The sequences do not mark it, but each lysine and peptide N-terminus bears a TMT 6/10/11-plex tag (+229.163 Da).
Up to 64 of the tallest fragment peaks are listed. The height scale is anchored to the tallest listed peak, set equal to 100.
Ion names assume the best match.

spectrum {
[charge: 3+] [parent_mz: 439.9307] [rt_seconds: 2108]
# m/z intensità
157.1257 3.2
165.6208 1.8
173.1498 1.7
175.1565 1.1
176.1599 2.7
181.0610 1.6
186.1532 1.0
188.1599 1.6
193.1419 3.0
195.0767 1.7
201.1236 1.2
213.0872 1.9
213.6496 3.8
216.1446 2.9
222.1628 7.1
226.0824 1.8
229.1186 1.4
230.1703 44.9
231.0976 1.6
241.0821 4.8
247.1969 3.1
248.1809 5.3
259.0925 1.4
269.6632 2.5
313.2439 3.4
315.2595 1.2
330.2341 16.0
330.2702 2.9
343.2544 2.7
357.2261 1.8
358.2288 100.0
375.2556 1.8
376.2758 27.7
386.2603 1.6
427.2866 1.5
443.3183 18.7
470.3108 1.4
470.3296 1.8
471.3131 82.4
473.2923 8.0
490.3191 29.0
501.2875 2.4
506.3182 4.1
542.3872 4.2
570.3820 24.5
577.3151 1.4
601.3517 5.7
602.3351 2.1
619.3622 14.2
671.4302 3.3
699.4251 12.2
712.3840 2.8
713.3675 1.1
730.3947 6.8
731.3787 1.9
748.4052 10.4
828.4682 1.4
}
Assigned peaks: 376.2758 y1 +K; 490.3191 y2 +N; 619.3622 y3 +E; 748.4052 y4 +E; 358.2288 b1 +Q; 471.3131 b2 +I; 570.3820 b3 +V; 699.4251 b4 +E; 828.4682 b5 +E; 473.2923 y2-NH3; 601.3517 y3-H2O; 602.3351 y3-NH3; 730.3947 y4-H2O; 731.3787 y4-NH3; 330.2341 a1; 443.3183 a2; 542.3872 a3; 671.4302 a4; 201.1236 int VE-CO; 229.1186 int VE; 231.0976 int EE-CO; 241.0821 int EE-H2O; 259.0925 int EE; 230.1703 cleaved tag
Putative IDs:
- QIVEENK	very strong, 99%
Modified residues: only the fixed ones; Chemical formula: C52[13C]8H102N12[15N]2O18; Cleavages seen: 6 of 6; Protein's organism: Drosophila melanogaster; Order taken from the database: none

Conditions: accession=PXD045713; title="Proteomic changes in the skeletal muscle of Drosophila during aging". Source species: Drosophila melanogaster. Protein digestion was performed with trypsin. Fragmentation: HCD; instrument: Orbitrap Fusion.